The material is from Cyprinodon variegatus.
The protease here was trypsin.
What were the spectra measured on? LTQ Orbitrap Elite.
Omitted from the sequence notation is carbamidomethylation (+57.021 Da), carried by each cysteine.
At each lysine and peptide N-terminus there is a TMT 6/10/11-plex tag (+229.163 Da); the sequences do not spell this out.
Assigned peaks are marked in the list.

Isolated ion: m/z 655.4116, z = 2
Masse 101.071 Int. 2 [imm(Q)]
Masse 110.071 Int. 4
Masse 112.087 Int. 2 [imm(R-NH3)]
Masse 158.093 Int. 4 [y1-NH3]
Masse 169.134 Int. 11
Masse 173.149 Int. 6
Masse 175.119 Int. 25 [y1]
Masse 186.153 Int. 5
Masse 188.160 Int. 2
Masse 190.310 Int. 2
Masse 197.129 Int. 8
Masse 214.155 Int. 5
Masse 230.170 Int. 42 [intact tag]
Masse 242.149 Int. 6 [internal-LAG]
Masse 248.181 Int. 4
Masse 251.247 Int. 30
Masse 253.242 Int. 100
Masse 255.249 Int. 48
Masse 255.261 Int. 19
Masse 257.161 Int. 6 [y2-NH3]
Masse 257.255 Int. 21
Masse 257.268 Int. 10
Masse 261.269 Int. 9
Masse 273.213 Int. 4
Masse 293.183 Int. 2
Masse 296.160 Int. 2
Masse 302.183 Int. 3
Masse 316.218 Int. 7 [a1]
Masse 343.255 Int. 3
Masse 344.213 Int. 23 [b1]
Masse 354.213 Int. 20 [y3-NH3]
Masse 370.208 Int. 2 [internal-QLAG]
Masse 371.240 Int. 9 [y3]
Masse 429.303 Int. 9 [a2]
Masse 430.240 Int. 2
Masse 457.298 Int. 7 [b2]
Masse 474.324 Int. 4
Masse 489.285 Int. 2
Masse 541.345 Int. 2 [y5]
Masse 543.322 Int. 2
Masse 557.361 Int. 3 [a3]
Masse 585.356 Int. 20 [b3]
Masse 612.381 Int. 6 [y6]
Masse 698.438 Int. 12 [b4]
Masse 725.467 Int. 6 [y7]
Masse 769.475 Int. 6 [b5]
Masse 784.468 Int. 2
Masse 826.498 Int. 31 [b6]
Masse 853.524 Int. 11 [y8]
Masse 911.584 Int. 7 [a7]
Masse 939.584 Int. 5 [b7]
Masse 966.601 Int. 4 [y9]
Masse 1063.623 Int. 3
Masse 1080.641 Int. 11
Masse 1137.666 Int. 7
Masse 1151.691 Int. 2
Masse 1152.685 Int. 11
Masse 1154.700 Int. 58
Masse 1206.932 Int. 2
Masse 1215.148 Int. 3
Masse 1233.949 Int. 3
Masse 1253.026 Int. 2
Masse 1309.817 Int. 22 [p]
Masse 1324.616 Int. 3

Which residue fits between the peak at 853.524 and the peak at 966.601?
A difference of 113.077 is observed; it matches leucine or isoleucine (L/I), residue mass 113.084.

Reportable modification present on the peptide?
No, nothing to report.

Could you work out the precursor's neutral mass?
The value is 1308.809 Da, the product of (m/z − 1.00728) and 2.

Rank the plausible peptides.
{"NIQLAGLPVR": 0.99}

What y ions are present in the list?
y1, y3, y5, y6, y7, y8 and y9.

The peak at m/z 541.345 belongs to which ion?
The peak at m/z 541.345 is the ion y5, which here means the last 5 residues (GLPVR), charge 1+.